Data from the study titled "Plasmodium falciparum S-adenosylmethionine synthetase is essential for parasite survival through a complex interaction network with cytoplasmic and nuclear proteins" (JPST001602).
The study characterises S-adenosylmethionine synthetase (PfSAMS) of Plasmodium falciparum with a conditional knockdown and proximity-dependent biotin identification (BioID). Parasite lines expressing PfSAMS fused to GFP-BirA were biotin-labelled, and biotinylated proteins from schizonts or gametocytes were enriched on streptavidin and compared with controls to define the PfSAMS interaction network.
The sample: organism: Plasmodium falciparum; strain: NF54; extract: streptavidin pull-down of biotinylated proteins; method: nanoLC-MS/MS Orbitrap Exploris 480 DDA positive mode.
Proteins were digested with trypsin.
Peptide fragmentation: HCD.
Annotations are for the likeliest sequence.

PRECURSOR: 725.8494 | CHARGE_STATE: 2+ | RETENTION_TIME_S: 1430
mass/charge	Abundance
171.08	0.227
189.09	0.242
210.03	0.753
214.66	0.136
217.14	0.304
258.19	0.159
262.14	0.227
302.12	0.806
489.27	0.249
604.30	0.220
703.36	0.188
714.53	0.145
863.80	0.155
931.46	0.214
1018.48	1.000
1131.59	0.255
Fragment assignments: 262.14 -> y2 +DK | 489.27 -> y4 +NL | 604.30 -> y5 +D | 703.36 -> y6 +V | 931.46 -> y8 +NN | 1018.48 -> y9 +S | 189.09 -> b2 +ST | 171.08 -> b2-H2O | 302.12 -> b3-H2O
ID: STMLSNNVDNLDK
Match probability: 99%
Lower-ranked matches: nothing close
Modified residues: none
Calculated monoisotopic mass: 1449.6770 Da
Intensity explained: 64%
Bonds covered: 7 of 12
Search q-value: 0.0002
Termini: one end was not made by the enzyme
Order taken from the database: S1-T2, M3-L4, N10-L11, D12-K13